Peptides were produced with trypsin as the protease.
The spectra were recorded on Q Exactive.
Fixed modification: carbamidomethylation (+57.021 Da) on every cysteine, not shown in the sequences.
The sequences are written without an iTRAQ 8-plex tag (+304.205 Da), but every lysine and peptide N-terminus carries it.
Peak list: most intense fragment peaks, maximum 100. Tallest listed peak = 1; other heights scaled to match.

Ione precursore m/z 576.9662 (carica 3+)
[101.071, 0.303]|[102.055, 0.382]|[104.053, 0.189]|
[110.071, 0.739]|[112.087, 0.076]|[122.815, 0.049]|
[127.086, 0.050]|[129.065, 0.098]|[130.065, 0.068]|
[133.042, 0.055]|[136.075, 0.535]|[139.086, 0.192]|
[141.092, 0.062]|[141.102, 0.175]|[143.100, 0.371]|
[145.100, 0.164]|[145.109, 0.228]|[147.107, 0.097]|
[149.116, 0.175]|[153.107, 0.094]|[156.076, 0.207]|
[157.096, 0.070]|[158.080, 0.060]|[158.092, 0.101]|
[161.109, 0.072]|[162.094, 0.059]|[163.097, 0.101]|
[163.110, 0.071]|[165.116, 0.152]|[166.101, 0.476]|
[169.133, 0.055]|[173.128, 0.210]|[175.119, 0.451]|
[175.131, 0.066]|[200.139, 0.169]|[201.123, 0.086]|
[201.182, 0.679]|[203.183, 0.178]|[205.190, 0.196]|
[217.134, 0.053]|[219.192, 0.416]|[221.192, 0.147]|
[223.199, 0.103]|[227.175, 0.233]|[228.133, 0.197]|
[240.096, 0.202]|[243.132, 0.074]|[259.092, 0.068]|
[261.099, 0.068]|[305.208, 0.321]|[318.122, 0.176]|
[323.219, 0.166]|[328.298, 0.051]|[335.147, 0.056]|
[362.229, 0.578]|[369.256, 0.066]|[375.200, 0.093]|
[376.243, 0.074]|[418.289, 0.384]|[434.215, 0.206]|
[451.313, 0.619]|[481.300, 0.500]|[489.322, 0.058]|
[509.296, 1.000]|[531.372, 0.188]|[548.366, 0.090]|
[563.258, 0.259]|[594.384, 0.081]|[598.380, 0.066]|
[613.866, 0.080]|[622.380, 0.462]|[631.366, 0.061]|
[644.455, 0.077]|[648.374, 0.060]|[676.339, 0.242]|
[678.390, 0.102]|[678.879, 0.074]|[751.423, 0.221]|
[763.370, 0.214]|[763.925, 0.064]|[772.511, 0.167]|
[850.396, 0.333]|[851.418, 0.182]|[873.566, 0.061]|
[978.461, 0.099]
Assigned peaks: 509.296 b2 | 362.229 b1 | 481.300 a2 | 622.380 b3 | 175.119 y1 | 102.055 imm. E | 850.396 y7 | 305.208 cleaved tag | 101.071 imm. Q | 563.258 y4 | 676.339 y5 | 751.423 b4 | 763.370 y6 | 434.215 y3 | 318.122 y2-NH3 | 158.092 y1-NH3 | 978.461 y8 | 594.384 a3 | 112.087 imm. R-NH3 | 335.147 y2 | 133.042 imm. C(cam)
Leading candidate: GFIEQSSLEVCR
Posterior probability: 0.99
Elemental formula: C67[13C]7H121N20[15N]O24S
Error: -3.0 ppm
Explained intensity: 37%
Bonds covered: 11 of 11
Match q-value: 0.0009
Protein match: Chemokine ligand 20a (CCL20a.2, A0A345D6Z7)
Position in protein: 48-59
Protein's organism: Ctenopharyngodon idella
Precursor neutral mass: 1727.877 Da
Residues the ladder does not order: none